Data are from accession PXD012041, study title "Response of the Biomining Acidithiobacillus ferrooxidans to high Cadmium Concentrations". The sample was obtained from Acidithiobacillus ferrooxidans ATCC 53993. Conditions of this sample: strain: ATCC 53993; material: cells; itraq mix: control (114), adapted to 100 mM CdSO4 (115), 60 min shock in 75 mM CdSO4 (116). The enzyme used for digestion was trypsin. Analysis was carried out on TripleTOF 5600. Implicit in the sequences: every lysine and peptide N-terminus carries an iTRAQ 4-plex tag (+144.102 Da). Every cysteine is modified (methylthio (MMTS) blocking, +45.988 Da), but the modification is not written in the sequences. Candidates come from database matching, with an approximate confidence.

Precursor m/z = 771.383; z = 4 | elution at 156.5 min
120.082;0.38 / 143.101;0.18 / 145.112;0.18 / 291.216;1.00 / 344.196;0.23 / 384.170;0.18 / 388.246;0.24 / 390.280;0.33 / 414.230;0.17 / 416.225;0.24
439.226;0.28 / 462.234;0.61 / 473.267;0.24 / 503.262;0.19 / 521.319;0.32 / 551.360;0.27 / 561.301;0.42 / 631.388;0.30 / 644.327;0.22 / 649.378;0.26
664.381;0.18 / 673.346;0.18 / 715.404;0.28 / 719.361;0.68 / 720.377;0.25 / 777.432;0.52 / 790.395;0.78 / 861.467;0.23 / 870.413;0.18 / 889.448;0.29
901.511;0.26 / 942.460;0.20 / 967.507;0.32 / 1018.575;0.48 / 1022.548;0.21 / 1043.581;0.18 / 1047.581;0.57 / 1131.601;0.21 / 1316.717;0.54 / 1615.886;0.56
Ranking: {"TTDVTGAVELPEGVEM[Oxidation]VM[Oxidation]PGDNILFK": "90%"}
Elemental formula: C129[13C]6H220N30[15N]2O45S2 | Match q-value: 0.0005 | Measured neutral mass: 3081.503 Da | Order taken from the database: T1-D3, T5-G6, V8-L10, P11-M18, P19-I23, L24-F25
Peaks accounted for:
imm. F: 120.082
y1+: 291.216
b3+: 462.234
y3+: 551.360
b4+: 561.301
b5-H2O+: 644.327
b6+: 719.361
b7+: 790.395
y8+: 1047.581
b10+: 1131.601